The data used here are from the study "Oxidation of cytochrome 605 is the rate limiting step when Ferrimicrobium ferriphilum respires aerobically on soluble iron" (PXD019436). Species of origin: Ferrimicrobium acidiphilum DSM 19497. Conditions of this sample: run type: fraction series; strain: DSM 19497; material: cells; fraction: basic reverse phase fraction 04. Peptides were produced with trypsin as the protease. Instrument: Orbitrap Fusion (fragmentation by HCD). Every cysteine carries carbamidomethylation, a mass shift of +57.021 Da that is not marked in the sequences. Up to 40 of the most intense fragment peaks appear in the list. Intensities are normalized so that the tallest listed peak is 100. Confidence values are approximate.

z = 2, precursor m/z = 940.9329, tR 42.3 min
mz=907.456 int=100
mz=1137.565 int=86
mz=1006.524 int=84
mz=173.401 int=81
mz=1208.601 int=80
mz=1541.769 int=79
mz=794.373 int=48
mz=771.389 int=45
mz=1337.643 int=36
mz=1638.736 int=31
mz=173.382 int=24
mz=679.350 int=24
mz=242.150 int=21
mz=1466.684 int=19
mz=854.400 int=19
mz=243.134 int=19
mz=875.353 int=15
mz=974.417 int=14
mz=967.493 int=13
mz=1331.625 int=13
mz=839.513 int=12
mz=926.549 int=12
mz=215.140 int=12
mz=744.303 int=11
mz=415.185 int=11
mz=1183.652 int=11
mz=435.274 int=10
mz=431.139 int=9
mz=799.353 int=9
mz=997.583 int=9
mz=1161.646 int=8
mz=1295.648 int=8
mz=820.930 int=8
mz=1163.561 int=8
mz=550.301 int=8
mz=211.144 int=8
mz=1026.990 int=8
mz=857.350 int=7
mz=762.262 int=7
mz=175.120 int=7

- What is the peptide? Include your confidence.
  LQ(deam)GDEEAMVLDEDFLR (98%)

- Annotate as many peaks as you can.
  175.12 -> y1 | 215.14 -> a2 | 243.13 -> b2 | 415.19 -> b4 | 435.27 -> y3 | 550.30 -> y4 | 679.35 -> y5 | 744.30 -> b7 | 794.37 -> y6 | 875.35 -> b8 | 907.46 -> y7 | 974.42 -> b9 | 1006.52 -> y8 | 1137.57 -> y9 | 1208.60 -> y10 | 1337.64 -> y11 | 1466.68 -> y12 | 1638.74 -> y14

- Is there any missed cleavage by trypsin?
  Missed sites: 0.

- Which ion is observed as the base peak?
  It is y7 at m/z 907.456: the last 7 residues (LDEDFLR), charge 1+.

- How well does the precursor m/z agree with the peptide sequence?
  We calculate m/z 940.9328, so the error is +0.2 ppm.